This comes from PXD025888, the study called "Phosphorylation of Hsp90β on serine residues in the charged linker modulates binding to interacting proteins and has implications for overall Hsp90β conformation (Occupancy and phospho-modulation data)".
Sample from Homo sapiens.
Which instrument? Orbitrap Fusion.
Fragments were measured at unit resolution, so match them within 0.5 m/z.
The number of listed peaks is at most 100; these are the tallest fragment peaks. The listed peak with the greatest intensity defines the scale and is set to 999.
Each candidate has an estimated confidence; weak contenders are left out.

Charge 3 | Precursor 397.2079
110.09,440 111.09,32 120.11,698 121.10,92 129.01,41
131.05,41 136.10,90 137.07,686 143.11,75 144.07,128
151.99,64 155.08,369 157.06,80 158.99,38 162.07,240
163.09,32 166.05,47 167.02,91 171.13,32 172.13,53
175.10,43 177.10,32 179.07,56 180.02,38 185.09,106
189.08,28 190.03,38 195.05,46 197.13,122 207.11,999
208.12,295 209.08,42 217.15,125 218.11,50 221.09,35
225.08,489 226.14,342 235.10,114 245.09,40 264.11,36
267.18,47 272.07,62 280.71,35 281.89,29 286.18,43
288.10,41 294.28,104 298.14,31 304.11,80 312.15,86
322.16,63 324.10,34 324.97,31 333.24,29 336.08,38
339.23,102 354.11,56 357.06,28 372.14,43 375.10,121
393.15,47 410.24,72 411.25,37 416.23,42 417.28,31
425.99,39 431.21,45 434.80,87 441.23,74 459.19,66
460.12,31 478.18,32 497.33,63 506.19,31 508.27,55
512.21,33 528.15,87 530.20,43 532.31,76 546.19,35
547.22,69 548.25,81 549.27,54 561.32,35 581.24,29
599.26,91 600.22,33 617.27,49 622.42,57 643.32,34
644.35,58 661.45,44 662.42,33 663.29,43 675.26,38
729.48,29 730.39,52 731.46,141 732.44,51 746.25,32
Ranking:
* SFSHSFSALAK(+8.01) (almost certain)
Molecular formula: C48[13C]6H80N12[15N]2O16; Precursor error: -0.0 ppm; Share of listed intensity explained: 47%; Backbone bonds with an ion: 9 of 10; From protein: Nuclear cap-binding protein subunit 1 (NCBP1, Q09161); Organism: Homo sapiens; Order not shown by the fragments: S1-F2
Annotated peaks: immonium H at 110.09, immonium F at 120.11, y1-H2O at 137.07, y1 at 155.08, a2 at 207.11, b2-H2O at 217.15, y2 at 226.14, b2 at 235.10, y3 at 339.23, y4 at 410.24, y8++ at 434.80, b4 at 459.19, y5 at 497.33, b5-H2O at 528.15, b5 at 546.19, y6 at 644.35, y7 at 731.46, y7 isotope at 732.44